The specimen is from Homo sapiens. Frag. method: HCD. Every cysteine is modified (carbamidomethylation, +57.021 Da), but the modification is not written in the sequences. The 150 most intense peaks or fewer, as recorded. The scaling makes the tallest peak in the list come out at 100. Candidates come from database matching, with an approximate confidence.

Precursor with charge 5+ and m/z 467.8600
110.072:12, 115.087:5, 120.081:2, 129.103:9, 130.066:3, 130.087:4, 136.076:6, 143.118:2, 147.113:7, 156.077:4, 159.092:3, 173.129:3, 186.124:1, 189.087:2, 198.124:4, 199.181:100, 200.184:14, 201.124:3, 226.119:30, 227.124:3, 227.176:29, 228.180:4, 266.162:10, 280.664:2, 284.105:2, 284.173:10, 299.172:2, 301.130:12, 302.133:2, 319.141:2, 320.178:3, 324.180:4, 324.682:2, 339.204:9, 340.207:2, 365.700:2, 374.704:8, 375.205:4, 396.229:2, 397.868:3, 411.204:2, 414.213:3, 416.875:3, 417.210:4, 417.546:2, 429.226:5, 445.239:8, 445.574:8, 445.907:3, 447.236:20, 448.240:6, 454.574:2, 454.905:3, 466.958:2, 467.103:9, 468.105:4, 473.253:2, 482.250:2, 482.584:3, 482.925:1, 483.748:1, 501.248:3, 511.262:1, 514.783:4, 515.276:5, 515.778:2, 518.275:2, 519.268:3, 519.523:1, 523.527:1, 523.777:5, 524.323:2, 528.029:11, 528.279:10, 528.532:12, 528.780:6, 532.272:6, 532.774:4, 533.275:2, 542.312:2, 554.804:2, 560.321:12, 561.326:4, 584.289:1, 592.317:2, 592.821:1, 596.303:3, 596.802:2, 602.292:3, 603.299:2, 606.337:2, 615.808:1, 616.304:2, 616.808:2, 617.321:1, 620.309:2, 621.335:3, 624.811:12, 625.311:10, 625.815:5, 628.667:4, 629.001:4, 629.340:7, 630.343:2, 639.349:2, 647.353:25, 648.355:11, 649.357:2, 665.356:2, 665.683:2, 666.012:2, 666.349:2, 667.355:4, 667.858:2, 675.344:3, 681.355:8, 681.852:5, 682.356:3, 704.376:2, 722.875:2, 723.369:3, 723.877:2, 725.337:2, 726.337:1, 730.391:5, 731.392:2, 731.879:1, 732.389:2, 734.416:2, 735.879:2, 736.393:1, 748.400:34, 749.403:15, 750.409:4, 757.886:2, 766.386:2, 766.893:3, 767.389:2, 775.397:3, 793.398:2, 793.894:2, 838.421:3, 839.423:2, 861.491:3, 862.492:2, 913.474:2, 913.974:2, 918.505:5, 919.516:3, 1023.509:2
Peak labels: 147.113 -> y1 | 284.173 -> y2 | 447.236 -> y3 | 560.321 -> y4 | 280.664 -> y4 2+ | 647.353 -> y5 | 324.180 -> y5 2+ | 748.400 -> y6 | 374.704 -> y6 2+ | 861.491 -> y7 | 918.505 -> y8 | 592.317 -> y10 2+ | 735.879 -> y12 2+ | 793.398 -> y13 2+ | 628.667 -> y16 3+ | 445.239 -> y19 5+ | 227.176 -> b2 | 730.391 -> b19 3+ | 129.103 -> y1-H2O | 130.087 -> y1-NH3 | 266.162 -> y2-H2O | 429.226 -> y3-H2O | 542.312 -> y4-H2O | 629.340 -> y5-H2O | 365.700 -> y6-H2O 2+ | 514.783 -> y9-H2O 2+ | 515.276 -> y9-NH3 2+ | 199.181 -> a2 | 173.129 -> SL-CO internal | 186.124 -> GK internal | 189.087 -> TS internal | 198.124 -> PQ-CO internal | 201.124 -> SL internal | 226.119 -> PQ internal | 299.172 -> QLG internal | 301.130 -> YH internal | 339.204 -> LPQ internal | 414.213 -> LYH internal | 501.248 -> SLYH internal | 524.323 -> PQLGK internal | 639.349 -> PQLGKD internal | 110.072 -> imm(H) | 136.076 -> imm(Y) | 159.092 -> imm(W) | 200.184 -> a2 iso1 | 227.124 -> PQ internal iso1 | 228.180 -> b2 iso1 | 302.133 -> YH internal iso1 | 324.682 -> y5 2+ iso1 | 340.207 -> LPQ internal iso1 | 375.205 -> y6 2+ iso1 | 448.240 -> y3 iso1 | 515.778 -> y9-NH3 2+ iso1 | 561.326 -> y4 iso1 | 592.821 -> y10 2+ iso1 | 629.001 -> y16 3+ iso1 | 630.343 -> y5-H2O iso1 | 648.355 -> y5 iso1 | 649.357 -> y5 iso2 | 749.403 -> y6 iso1 | 750.409 -> y6 iso2 | 793.894 -> y13 2+ iso1 | 862.492 -> y7 iso1 | 919.516 -> y8 iso1
Match: ILPQLGKDWTHQGITSLYHK - high, 90%
From protein: Phosphatidate phosphatase LPIN3 (LPIN3, Q9BQK8) | Position in protein: 658-677 | Precursor neutral mass: 2334.264 Da | Residues whose order the peaks leave open: P3-Q4, L5-K7, W9-T10, H11-Q12